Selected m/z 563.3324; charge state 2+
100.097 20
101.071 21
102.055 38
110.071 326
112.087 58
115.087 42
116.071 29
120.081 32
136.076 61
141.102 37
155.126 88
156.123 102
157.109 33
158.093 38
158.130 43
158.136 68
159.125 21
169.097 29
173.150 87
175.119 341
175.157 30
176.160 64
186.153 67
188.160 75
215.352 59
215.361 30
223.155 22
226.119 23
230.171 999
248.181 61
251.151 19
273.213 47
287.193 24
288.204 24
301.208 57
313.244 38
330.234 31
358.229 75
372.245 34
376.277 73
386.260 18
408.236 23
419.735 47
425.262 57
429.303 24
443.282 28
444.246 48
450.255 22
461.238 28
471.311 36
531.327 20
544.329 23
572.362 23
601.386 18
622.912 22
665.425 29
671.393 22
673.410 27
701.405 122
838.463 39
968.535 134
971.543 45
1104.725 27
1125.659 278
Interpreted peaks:
230.17  whole tag
175.12  y1+
110.07  Imm-H
1125.66  precursor+
701.41  b4+
358.23  b1+
112.09  Imm-R-NH3
425.26  y3+
419.74  b5++
838.46  b5+
158.09  y1-NH3+
102.06  Imm-E
471.31  b2+
157.11  y1-H2O+
330.23  a1+
673.41  a4+
288.20  y2+
572.36  b3+
408.24  y3-NH3+
101.07  Imm-Q
Candidates:
1. [+229.1629]-QLTEHLR: 0.95
Formula: C46[13C]4H85N14[15N]O14 | Precursor mass error: -0.2 ppm | Matched intensity: 58% | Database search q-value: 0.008

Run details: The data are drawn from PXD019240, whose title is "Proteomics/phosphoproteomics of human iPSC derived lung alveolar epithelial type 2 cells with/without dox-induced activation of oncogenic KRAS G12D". Organism(s): Homo sapiens. Sample conditions: strain: iPSC line with NKX2-1 GFP and SFTPC tdTomato reporters; material: iPSC-derived alveolar epithelial type 2 cells; genotype: doxycycline-inducible KRAS G12D in AAVS1; extract: whole proteome; tmt mix: doxycycline vs vehicle. The digest was prepared with trypsin. Spectra were acquired on Q Exactive HF-X. Fragments with a clear isotope pattern were recalculated as singly charged ions.